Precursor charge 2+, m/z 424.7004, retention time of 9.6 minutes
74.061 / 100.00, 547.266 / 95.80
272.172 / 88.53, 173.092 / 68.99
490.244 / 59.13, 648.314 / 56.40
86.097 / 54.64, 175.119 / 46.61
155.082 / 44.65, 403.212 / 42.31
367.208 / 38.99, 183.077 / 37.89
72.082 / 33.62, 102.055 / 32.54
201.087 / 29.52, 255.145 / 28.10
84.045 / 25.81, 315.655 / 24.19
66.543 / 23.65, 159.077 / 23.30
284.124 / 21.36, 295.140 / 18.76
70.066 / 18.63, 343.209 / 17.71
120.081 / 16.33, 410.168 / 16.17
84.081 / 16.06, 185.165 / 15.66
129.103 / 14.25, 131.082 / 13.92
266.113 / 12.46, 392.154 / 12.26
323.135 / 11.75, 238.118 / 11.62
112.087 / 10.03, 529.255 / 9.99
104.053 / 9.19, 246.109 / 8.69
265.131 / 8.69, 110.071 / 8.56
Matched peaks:
175.12	y1
272.17	y2
403.21	y3
490.24	y4
547.27	y5
648.31	y6
201.09	b2
255.15	y2-NH3
529.26	y5-H2O
265.13	y5-H2O++
315.66	y6-H2O++
183.08	b2-H2O
284.12	b3-H2O
102.06	a1
173.09	a2
131.08	int TG-CO
159.08	int TG
246.11	int TGS
70.07	P immonium
74.06	T immonium
84.05	E-H2O immonium
104.05	M immonium
112.09	R-NH3 immonium
Peptide matches:
1. EATGSMPR [secure, 99%]
Chemical formula: C33H57N11O13S
Share of listed intensity explained: 70%
Cleavages seen: 6 of 7
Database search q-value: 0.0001
From protein: 4-hydroxy-tetrahydrodipicolinate synthase (dapA, Q1CZV8)
Residues: 164-171
Precursor neutral mass: 847.386 Da
Order not fixed by the main ion series: E1-A2

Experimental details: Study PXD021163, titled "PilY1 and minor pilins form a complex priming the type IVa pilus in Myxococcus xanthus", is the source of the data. Sample organism: Myxococcus xanthus DK 1622. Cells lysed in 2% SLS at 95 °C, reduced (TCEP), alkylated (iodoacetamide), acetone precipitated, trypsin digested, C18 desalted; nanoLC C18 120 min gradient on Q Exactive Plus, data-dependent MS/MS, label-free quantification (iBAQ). The peptides come from proteins digested with trypsin.